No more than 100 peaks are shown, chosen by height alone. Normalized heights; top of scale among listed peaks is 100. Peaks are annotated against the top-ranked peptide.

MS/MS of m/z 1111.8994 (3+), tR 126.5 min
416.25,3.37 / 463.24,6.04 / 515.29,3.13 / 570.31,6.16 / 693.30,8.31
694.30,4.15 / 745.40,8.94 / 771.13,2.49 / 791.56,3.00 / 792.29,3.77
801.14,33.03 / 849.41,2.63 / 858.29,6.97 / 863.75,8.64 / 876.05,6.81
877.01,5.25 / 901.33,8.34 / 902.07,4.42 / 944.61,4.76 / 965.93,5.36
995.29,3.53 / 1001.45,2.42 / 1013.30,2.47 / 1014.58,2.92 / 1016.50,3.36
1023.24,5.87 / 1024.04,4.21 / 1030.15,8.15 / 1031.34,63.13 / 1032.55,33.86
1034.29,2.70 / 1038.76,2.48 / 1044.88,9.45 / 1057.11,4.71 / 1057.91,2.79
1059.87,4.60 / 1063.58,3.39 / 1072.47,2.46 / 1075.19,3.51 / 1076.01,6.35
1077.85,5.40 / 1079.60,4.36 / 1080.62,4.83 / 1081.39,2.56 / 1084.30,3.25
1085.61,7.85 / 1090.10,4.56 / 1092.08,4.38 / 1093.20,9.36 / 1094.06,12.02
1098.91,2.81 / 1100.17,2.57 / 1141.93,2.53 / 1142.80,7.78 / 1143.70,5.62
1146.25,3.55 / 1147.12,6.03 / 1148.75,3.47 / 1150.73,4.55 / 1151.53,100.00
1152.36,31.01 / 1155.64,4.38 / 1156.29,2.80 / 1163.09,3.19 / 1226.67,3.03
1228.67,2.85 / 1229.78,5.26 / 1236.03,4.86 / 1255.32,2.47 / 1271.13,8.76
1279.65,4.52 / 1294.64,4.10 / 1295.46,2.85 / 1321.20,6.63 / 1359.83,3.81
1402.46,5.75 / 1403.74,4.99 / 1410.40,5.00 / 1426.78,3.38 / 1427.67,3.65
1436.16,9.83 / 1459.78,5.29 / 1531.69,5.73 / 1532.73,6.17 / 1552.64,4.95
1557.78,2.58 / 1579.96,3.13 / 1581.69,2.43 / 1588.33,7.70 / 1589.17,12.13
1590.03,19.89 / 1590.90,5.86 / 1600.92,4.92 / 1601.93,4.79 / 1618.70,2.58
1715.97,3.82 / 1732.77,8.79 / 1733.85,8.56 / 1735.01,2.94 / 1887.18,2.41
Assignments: 463.24 y2 +SK[+229.1629], 693.30 y4 +TE, 792.29 y5 +V, 1031.34 y8 +PAA, 1600.92 y11 +PK[+229.1629]D, 901.33 y13++ +SN, 1155.64 y17++, 1294.64 y19++ +MF, 416.25 b2 +[+229.1629]-GE, 515.29 b3 +V, 745.40 b5 +TE, 1402.46 b10, 1531.69 b11 +E, 1618.70 b12 +S, 1732.77 b13 +N, 1094.06 b15++ +PK[+229.1629], 1151.53 b16++ +D, 1271.13 b19++ +PAA, 1436.16 b22++ +VTE, 1014.58 y8-NH3, 801.14 y11++ or b12-H2O++, 863.75 y19+++ or y6, 694.30 y4 iso1, 1532.73 b11 iso1, 1601.93 y11 iso1, 1733.85 b13 iso1
Call: [+229.1629]-GEVTEMFSYEESNPK[+229.1629]DPAAVTESK[+229.1629] as its M+1 isotope (90%)
Mods: a TMT 6/10/11-plex tag on the N-terminus, a TMT 6/10/11-plex tag on K15 and a TMT 6/10/11-plex tag on K24 | Monoisotopic mass: 3331.6738 Da | Cleavages seen: 13 of 23 | Protein: Signal peptide peptidase (HM13, Q8TCT9) | Location: 338-361 | Species: Homo sapiens | Observed mass: 3332.676 Da (M+1 peak)

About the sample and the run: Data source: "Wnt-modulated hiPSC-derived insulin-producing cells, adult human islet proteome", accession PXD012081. Organism: Homo sapiens. The sample: run type: fraction series; material: hiPSC-derived pancreatic endocrine cells and adult pancreatic islets (mixed in TMT pool); extract: basic pH reversed-phase peptide fraction. Peptides were generated by digestion with trypsin. Spectra from Orbitrap Fusion, fragmentation method CID. Fragments were measured at unit resolution, so match them within 0.5 m/z.